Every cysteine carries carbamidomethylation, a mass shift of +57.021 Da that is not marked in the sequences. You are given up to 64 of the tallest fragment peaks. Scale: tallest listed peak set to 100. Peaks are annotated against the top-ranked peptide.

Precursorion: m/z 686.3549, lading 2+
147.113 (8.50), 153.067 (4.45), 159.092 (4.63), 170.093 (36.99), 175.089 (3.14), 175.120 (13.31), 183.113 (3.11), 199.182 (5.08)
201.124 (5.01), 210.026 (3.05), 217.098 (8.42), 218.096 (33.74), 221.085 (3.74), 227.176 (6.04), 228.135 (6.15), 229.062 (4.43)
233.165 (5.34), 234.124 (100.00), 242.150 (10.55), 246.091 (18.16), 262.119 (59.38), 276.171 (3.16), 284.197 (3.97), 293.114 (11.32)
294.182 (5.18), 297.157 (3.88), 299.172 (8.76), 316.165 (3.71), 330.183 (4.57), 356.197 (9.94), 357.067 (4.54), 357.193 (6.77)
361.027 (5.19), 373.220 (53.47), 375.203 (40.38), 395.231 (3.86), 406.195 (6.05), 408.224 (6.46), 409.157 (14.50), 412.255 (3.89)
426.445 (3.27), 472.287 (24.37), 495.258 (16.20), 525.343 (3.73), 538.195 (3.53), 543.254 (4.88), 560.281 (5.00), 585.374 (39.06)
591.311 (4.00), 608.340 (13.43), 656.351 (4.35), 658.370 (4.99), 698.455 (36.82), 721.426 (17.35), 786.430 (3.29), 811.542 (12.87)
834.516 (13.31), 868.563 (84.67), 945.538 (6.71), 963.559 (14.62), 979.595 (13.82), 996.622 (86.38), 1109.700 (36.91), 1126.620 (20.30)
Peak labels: 147.113 [y(1)]; 218.096 [a(2)]; 229.062 [b(2)-NH3]; 246.091 [b(2)]; 276.171 [y(2)-H2O]; 294.182 [y(2)]; 408.224 [y(3)]; 409.157 [b(3)]; 495.258 [y(4)]; 538.195 [b(4)]; 591.311 [y(5)-NH3]; 608.340 [y(5)]; 721.426 [y(6)]; 834.516 [y(7)]; 945.538 [y(8)-H2O]; 963.559 [y(8)]; 1126.620 [y(9)]
Candidates:
* NMYEILLSNFK (high, 99%)
Modifications: none; Mass error: +3.5 ppm; Share of listed intensity explained: 20%; Cleavages seen: 9 of 10; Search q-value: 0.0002; Observed mass: 1370.695 Da; Order taken from the database: N1-M2
Probable second peptide in the scan: NFIQGLILVPTR/2 at m/z 685.91, with 175.120 [y(1)]; 262.119 [b(2)]; 373.220 [y(3)]; 375.203 [b(3)]; 472.287 [y(4)]; 560.281 [b(5)]; 585.374 [y(5)]; 698.455 [y(6)]; 811.542 [y(7)]; 868.563 [y(8)]; 996.622 [y(9)]

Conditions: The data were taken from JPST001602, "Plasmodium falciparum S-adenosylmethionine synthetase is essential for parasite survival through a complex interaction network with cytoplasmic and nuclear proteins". Conditions of this sample: organism: Plasmodium falciparum; strain: NF54; extract: streptavidin pull-down of biotinylated proteins; method: nanoLC-MS/MS Orbitrap Exploris 480 DDA positive mode. Protein digestion was performed with trypsin. Fragmentation = HCD.